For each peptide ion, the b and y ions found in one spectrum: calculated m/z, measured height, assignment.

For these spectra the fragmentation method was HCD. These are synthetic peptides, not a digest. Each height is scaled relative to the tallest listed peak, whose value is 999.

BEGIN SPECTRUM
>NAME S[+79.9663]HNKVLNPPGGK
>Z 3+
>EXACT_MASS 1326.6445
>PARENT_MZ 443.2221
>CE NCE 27
MZ|norm. int.|Annotation
147.113|50|y1
204.134|30|y2
228.134|300|y5^2
261.156|60|y3
285.156|20|y6^2
305.065|40|b2
323.639|10|b5^2
341.698|10|y7^2
358.208|300|y4
419.107|10|b3
455.261|999|y5
512.301|50|y10^2
547.202|30|b4
569.304|240|y6
591.277|10|b11^2
646.271|50|b5
682.388|100|y7
759.355|40|b6
781.457|20|y8
873.398|20|b7
END SPECTRUM

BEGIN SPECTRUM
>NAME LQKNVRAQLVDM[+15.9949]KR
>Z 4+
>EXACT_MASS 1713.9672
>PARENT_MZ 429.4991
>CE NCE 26
MZ|norm. int.|Annotation
175.119|80|y1
225.628|799|y3^2
242.150|230|b2
283.142|50|y4^2
303.214|50|y2
313.523|30|b8^3
332.676|30|y5^2
389.218|10|y6^2
405.751|30|b7^2
411.236|20|y10^3
449.250|100|y11^3
450.249|70|y3
453.247|10|y7^2
469.780|310|b8^2
484.288|10|b4
491.949|999|y12^3
526.322|370|b9^2
534.635|160|y13^3
565.276|270|y4
566.816|20|y9^2
575.856|30|b10^2
616.351|60|y10^2
633.370|330|b11^2
664.345|50|y5
673.372|140|y11^2
810.494|30|b7
938.553|10|b8
END SPECTRUM

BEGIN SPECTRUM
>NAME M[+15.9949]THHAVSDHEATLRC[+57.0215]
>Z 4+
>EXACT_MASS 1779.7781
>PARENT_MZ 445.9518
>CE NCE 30
MZ|norm. int.|Annotation
179.048|80|y1
262.108|30|b4^2
297.626|40|b5^2
299.129|40|b8^3
335.150|190|y2
344.815|70|b9^3
386.149|90|b3
387.830|100|b10^3
420.200|70|y11^3
443.714|280|y7^2
448.190|100|b8^2
448.234|200|y3
465.886|140|y12^3
501.227|40|y8^2
511.572|350|y13^3
516.719|100|b9^2
523.208|50|b4
544.743|480|y9^2
545.255|370|y14^3
549.281|989|y4
594.277|280|y10^2
620.318|999|y5
629.796|320|y11^2
698.325|250|y12^2
749.361|420|y6
886.420|80|y7
895.373|80|b8
END SPECTRUM

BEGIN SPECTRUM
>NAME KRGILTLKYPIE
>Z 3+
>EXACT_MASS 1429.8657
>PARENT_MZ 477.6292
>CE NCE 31
MZ|norm. int.|Annotation
148.060|999|y1
228.158|30|b4^2
284.700|170|b5^2
285.203|60|b2
335.224|80|b6^2
342.225|20|b3
358.197|200|y3
381.723|20|y6^2
391.766|70|b7^2
455.309|150|b4
455.813|170|b8^2
521.261|120|y4
537.345|559|b9^2
568.393|150|b5
585.872|579|b10^2
642.414|420|b11^2
649.356|150|y5
669.441|70|b6
762.440|90|y6
782.525|120|b7
863.487|60|y7
910.620|100|b8
1073.683|60|b9
END SPECTRUM

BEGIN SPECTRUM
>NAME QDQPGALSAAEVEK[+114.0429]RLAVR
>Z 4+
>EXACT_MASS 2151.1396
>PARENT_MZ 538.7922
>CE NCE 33
MZ|norm. int.|Annotation
175.119|70|y1
244.093|80|b2
274.187|10|y2
372.151|100|b3
428.777|90|y6^2
428.918|20|y10^3
452.597|10|y11^3
458.309|10|y4
469.204|20|b4
481.607|20|y12^3
493.299|80|y7^2
526.226|80|b5
542.833|270|y8^2
594.339|140|y16^3
597.263|230|b6
607.354|420|y9^2
642.873|729|y10^2
678.391|529|y11^2
710.347|50|b7
721.907|999|y12^2
778.449|130|y13^2
797.379|30|b8
813.968|50|y14^2
842.479|90|y15^2
868.416|10|b9
891.005|20|y16^2
985.590|30|y7
END SPECTRUM

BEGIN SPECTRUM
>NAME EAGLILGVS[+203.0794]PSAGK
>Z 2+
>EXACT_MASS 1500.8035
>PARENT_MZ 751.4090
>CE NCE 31
MZ|norm. int.|Annotation
147.113|150|y1
258.108|430|b3
371.193|739|b4
459.256|999|y5
484.277|370|b5
597.361|150|b6
749.368|150|y6
905.457|569|y8
1018.542|779|y9
1131.626|120|y10
END SPECTRUM

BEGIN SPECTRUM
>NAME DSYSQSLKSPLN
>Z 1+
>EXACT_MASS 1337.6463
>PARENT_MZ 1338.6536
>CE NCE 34
MZ|norm. int.|Annotation
133.061|10|y1
203.066|40|b2
246.145|30|y2
343.198|350|y3
366.130|170|b3
430.230|200|y4
453.162|270|b4
558.325|460|y5
581.220|130|b5
668.252|460|b6
671.409|100|y6
758.441|110|y7
781.336|140|b7
886.499|10|y8
909.431|60|b8
973.531|30|y9
996.463|999|b9
1093.516|50|b10
1206.600|70|b11
1223.627|20|y11
END SPECTRUM

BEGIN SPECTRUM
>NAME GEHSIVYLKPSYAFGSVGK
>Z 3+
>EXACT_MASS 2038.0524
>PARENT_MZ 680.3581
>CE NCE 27
MZ|norm. int.|Annotation
147.113|131|y1
187.071|53|b2
204.134|131|y2
303.203|26|y3
324.130|158|b3
411.162|131|b4
447.256|53|y5
506.759|683|y10^2
524.246|158|b5
570.806|158|y11^2
594.325|158|y6
623.315|263|b6
627.348|53|y12^2
665.362|105|y7
708.880|79|y13^2
723.375|26|b13^2
758.414|237|y14^2
786.378|342|b7
814.956|131|y15^2
825.420|53|b15^2
828.425|105|y8
858.472|368|y16^2
868.936|53|b16^2
899.462|526|b8
915.457|105|y9
927.001|53|y17^2
1012.510|999|y10
1027.557|53|b9
1140.605|53|y11
END SPECTRUM

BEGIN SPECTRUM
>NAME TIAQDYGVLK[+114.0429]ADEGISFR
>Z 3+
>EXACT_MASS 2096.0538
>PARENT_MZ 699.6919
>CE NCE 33
MZ|norm. int.|Annotation
175.119|120|y1
215.139|500|b2
286.176|90|b3
322.187|60|y2
409.219|290|y3
522.303|60|y4
529.262|30|b5
568.788|160|y9^2
579.325|380|y5
625.330|150|y10^2
674.865|30|y11^2
703.375|80|y12^2
708.367|440|y6
784.907|90|y13^2
823.394|529|y7
842.420|60|y14^2
848.415|40|b8
894.432|999|y8
941.968|80|y16^2
961.499|20|b9
1136.569|480|y9
1249.654|470|y10
1348.722|90|y11
1405.743|230|y12
1568.807|60|y13
1683.834|70|y14
END SPECTRUM

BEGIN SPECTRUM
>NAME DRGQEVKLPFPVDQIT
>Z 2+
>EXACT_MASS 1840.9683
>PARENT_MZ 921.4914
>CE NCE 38
MZ|norm. int.|Annotation
120.066|110|y1
233.150|121|y2
272.135|143|b2
361.208|22|y3
457.215|132|b4
463.756|187|b8^2
512.283|220|b9^2
585.817|230|b10^2
586.258|670|b5
634.343|77|b11^2
672.356|329|y6
683.878|198|b12^2
685.326|779|b6
741.391|241|b13^2
805.420|121|b14^2
813.421|999|b7
819.425|33|y7
861.962|22|b15^2
916.477|55|y8
926.505|724|b8
1023.558|99|b9
1029.562|22|y9
1170.627|472|b10
1366.748|33|b12
1481.775|22|b13
END SPECTRUM

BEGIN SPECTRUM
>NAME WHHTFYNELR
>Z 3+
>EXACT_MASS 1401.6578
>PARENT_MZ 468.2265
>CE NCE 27
MZ|norm. int.|Annotation
175.119|130|y1
231.106|10|b3^2
266.148|30|y4^2
281.630|70|b4^2
288.203|390|y2
324.146|180|b2
347.680|60|y5^2
355.164|120|b5^2
417.246|300|y3
421.214|20|y6^2
436.696|90|b6^2
461.204|180|b3
493.717|60|b7^2
531.289|999|y4
540.267|120|y8^2
558.238|30|b8^2
562.252|150|b4
608.797|300|y9^2
694.352|729|y5
709.320|120|b5
841.420|100|y6
872.384|30|b6
942.468|90|y7
END SPECTRUM

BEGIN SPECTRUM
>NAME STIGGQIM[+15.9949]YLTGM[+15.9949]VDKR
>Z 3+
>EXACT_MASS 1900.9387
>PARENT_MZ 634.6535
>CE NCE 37
MZ|norm. int.|Annotation
175.119|300|y1
189.087|370|b2
303.214|999|y2
359.193|30|b4
361.187|20|y6^2
411.711|40|y7^2
418.241|90|y3
468.253|20|y8^2
517.309|70|y4
544.273|20|b6
549.784|30|y9^2
623.302|70|y10^2
657.357|250|b7
664.345|40|y5
679.844|40|y11^2
721.366|250|y6
772.384|20|y13^2
800.895|70|y14^2
804.392|40|b8
822.414|420|y7
935.498|220|y8
1080.539|10|b10
1098.561|210|y9
1181.587|240|b11
1245.597|70|y10
END SPECTRUM

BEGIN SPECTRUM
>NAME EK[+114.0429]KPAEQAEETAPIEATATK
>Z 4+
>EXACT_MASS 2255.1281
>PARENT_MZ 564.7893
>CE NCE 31
MZ|norm. int.|Annotation
147.113|30|y1
248.160|70|y2
319.198|50|y3
372.188|40|b2
415.735|999|y8^2
420.245|80|y4
451.253|30|y9^2
491.282|180|y5
498.759|50|b8^2
500.283|10|b3
546.277|10|b14^3
563.280|140|b9^2
566.298|10|y11^2
620.325|629|y6
627.802|180|b10^2
666.338|20|y13^2
668.373|20|b5
670.332|90|b18^3
678.326|240|b11^2
713.844|250|b12^2
733.409|260|y7
762.370|20|b13^2
797.415|30|b6
830.462|549|y8
883.434|30|b15^2
901.499|20|y9
925.474|20|b7
996.511|30|b8
1055.519|20|b19^2
1125.553|20|b9
END SPECTRUM